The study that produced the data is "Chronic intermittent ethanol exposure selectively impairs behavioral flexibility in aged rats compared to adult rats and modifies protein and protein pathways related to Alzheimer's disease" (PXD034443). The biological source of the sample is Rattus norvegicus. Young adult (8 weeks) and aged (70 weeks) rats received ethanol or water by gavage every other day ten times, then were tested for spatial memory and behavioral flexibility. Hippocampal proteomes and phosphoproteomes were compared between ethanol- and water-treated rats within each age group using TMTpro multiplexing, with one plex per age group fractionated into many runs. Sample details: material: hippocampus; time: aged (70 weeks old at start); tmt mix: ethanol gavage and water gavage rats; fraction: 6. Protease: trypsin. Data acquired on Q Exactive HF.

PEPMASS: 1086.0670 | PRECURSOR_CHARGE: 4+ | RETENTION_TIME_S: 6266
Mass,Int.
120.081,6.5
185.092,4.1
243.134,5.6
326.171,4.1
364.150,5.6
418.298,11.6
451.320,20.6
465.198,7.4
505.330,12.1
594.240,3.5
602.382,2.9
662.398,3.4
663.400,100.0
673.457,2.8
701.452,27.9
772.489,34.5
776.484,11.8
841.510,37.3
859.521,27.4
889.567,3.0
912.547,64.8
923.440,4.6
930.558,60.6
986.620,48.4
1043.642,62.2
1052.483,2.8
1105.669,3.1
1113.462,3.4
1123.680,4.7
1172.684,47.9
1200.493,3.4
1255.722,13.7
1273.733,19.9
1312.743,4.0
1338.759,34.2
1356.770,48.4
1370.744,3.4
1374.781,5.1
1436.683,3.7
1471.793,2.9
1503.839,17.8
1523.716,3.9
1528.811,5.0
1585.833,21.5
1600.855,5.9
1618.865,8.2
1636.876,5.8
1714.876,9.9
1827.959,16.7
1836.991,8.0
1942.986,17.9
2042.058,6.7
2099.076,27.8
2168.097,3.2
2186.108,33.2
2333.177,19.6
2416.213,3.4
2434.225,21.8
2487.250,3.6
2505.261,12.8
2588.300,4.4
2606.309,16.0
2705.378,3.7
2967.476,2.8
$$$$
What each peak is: 120.08: immonium F | 185.09: internal SP | 243.13: internal LE | 326.17: internal IPD | 364.15: internal TFD | 418.30: b1 | 451.32: y1 | 465.20: internal TTFD | 505.33: b2 | 602.38: b3 | 663.40: y3 | 673.46: a4 | 701.45: b4 | 772.49: b5 | 776.48: y4 | 841.51: b6-H2O | 859.52: b6 | 889.57: y5 | 912.55: b7-H2O | 930.56: b7 | 986.62: y6 | 1043.64: b8 | 1105.67: y7-H2O | 1123.68: y7 | 1172.68: b9 | 1255.72: b10-H2O | 1273.73: b10 | 1356.77: b11-H2O | 1370.74: y9 | 1374.78: b11 | 1471.79: y10 | 1503.84: b12-H2O | 1528.81: y11 | 1585.83: y12 | 1618.87: b13-H2O | 1636.88: b13 | 1714.88: y13 | 1827.96: y14 | 1836.99: b15 | 1942.99: y15 | 2042.06: y16 | 2099.08: y17 | 2168.10: y18-H2O | 2186.11: y18 | 2333.18: y19 | 2416.21: y20-H2O | 2434.23: y20 | 2487.25: y21-H2O | 2505.26: y21 | 2588.30: y22-H2O | 2606.31: y22 | 2705.38: y23 | 2967.48: y25
Interpretation: [TMTpro]-ISPVASALETTFDVTATFSGVDLEGGTC[Carbamidomethyl]SHPLIPDK[TMTpro] 0.99
Share of listed intensity explained: 93%; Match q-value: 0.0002; Precursor neutral mass: 4340.239 Da